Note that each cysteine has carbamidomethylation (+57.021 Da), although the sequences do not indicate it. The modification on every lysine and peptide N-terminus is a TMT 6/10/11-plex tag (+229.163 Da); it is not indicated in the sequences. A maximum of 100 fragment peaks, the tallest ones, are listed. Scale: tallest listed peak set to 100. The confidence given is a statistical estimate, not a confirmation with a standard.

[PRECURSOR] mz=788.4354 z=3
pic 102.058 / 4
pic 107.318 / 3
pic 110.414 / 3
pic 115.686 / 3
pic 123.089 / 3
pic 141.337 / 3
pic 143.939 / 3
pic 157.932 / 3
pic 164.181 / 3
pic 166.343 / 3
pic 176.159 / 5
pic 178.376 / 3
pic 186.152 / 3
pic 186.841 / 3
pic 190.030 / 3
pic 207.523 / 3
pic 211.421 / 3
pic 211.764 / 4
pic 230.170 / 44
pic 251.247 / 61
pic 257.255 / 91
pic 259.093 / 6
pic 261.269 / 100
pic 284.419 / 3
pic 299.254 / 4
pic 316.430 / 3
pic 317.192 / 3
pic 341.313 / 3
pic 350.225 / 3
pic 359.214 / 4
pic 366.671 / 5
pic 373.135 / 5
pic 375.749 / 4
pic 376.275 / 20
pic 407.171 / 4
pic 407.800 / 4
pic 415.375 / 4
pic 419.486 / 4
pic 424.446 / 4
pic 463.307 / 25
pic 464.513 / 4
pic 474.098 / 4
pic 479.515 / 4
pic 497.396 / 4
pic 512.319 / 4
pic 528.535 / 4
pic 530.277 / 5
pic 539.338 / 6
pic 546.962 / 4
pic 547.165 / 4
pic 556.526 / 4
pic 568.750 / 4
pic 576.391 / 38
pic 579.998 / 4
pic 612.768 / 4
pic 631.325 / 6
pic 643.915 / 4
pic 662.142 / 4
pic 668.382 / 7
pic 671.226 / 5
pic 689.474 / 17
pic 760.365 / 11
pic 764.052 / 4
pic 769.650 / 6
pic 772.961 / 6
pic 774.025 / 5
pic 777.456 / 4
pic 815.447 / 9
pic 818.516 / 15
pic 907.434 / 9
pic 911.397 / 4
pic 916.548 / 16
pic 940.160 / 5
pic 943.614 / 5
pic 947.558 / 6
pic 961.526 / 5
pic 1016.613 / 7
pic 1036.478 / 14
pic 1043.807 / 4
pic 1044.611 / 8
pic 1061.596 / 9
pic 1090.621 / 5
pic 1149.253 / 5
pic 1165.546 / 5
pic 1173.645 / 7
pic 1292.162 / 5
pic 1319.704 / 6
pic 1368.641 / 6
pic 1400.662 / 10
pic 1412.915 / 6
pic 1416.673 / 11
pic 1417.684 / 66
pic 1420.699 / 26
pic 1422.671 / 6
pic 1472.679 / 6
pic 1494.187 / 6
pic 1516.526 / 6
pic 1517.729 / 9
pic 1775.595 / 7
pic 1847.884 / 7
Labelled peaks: {"230.170": "tag ion", "350.225": "b2-NH3^2+", "376.275": "y1", "463.307": "y2", "576.391": "y3", "689.474": "y4", "818.516": "y5", "916.548": "b4", "947.558": "y6", "1016.613": "a5", "1044.611": "b5", "1061.596": "y7", "1173.645": "b6"}
Possible identities:
* KEAEQEENEEILSK, 98%
Mass error: +0.3 ppm
Matched intensity: 22%
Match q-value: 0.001
Organism: Mytilus galloprovincialis

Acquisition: Organism of origin: Mytilus galloprovincialis. The enzyme used for digestion was trypsin. Recorded on LTQ Orbitrap Elite.